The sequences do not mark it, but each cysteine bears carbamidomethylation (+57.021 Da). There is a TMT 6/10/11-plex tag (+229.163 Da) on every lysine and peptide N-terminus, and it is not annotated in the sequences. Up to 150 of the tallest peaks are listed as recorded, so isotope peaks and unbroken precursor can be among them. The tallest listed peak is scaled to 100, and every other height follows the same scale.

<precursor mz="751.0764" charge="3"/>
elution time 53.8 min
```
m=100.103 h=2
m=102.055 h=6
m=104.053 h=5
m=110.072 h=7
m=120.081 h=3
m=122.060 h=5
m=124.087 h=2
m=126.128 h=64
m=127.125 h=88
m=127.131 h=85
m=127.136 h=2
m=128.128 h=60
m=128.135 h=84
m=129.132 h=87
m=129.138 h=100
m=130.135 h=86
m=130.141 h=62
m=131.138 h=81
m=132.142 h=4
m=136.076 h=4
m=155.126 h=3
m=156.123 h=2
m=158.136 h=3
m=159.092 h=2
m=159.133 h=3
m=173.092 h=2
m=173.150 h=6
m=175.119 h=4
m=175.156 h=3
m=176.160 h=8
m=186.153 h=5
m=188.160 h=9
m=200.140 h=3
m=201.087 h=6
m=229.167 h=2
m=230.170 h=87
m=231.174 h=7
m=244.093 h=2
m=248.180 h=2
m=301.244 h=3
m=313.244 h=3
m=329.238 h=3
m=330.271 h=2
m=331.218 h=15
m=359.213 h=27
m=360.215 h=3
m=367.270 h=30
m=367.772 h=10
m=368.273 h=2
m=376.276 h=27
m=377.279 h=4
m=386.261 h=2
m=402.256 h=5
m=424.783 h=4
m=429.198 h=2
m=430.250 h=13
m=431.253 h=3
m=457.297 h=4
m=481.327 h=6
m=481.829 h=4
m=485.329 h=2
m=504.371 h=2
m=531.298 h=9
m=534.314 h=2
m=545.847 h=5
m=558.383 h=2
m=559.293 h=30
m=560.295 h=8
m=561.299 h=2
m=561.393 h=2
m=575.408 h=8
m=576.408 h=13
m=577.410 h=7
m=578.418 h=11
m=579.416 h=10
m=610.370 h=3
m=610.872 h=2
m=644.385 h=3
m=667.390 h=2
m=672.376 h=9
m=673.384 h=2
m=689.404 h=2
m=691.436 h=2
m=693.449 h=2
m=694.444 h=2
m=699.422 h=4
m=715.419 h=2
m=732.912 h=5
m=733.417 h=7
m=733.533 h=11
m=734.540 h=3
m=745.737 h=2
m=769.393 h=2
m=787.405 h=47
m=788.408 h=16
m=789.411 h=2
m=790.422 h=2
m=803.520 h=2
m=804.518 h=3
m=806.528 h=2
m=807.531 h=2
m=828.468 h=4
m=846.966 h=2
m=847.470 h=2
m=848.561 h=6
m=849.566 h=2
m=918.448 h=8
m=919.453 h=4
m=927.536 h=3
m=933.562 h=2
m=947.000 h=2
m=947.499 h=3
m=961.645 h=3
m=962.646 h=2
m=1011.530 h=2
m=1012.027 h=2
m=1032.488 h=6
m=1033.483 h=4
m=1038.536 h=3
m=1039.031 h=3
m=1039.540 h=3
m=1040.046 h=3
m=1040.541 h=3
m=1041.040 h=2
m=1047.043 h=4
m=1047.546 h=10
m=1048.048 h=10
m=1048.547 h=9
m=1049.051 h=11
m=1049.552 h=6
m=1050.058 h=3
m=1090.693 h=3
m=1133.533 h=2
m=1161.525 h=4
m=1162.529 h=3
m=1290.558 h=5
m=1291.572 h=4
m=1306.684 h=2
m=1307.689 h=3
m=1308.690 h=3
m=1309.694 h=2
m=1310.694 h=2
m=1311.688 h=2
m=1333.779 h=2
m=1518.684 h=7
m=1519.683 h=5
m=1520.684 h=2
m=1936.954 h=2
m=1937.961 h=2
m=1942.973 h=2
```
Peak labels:
m/z 102.055: Imm-E
m/z 104.053: Imm-M
m/z 126.128: reporter
m/z 127.125: reporter
m/z 127.131: reporter
m/z 127.136: reporter
m/z 128.128: reporter
m/z 128.135: reporter
m/z 129.132: reporter
m/z 129.138: reporter
m/z 130.135: reporter
m/z 130.141: reporter
m/z 131.138: reporter
m/z 132.142: reporter 13C
m/z 173.092: internal AE-CO
m/z 201.087: internal AE
m/z 230.170: tag ion
m/z 231.174: tag ion 13C
m/z 244.093: internal NE
m/z 331.218: a1
m/z 359.213: b1
m/z 360.215: b1 13C
m/z 367.270: y2 2+
m/z 367.772: y2 2+ 13C
m/z 368.273: y2 2+ 13C2
m/z 376.276: y1
m/z 377.279: y1 13C
m/z 402.256: a2
m/z 424.783: y3 2+
m/z 429.198: internal AELD
m/z 430.250: b2
m/z 431.253: b2 13C
m/z 481.327: y4 2+
m/z 481.829: y4 2+ 13C
m/z 531.298: a3
m/z 545.847: y5 2+
m/z 559.293: b3
m/z 560.295: b3 13C
m/z 561.299: b3 13C2
m/z 610.370: y6 2+
m/z 610.872: y6 2+ 13C
m/z 644.385: a4
m/z 667.390: y7 2+
m/z 672.376: b4
m/z 673.384: b4 13C
m/z 715.419: internal ELDK
m/z 732.912: y8 2+
m/z 733.417: y8 2+ 13C
m/z 733.533: y2
m/z 734.540: y2 13C
m/z 769.393: b5-H2O
m/z 787.405: b5
m/z 788.408: b5 13C
m/z 789.411: b5 13C2
m/z 846.966: y10 2+
m/z 847.470: y10 2+ 13C
m/z 848.561: y3
m/z 849.566: y3 13C
m/z 918.448: b6
m/z 919.453: b6 13C
m/z 947.000: y12 2+
m/z 947.499: y12 2+ 13C
m/z 961.645: y4
m/z 962.646: y4 13C
m/z 1032.488: b7
m/z 1033.483: b7 13C
m/z 1090.693: y5
m/z 1133.533: a8
m/z 1161.525: b8
m/z 1162.529: b8 13C
m/z 1333.779: y7
m/z 1518.684: b11
m/z 1519.683: b11 13C
m/z 1520.684: b11 13C2
Top hit: EAELDMNEELDKK (confident, 99%)
Modified residues: only the fixed ones; Precursor error: +2.3 ppm; Explained intensity: 82%; Bonds covered: 12 of 12; Organism: Mus musculus; Order not fixed by the main ion series: none

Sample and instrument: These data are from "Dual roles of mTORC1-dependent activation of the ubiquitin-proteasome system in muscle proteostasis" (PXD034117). The sample originates from Mus musculus. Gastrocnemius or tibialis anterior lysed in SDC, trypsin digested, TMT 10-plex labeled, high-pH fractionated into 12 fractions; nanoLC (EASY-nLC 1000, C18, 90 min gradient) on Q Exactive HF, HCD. Sample details: material: skeletal muscle. Digest: trypsin. MS/MS acquired on Q Exactive HF.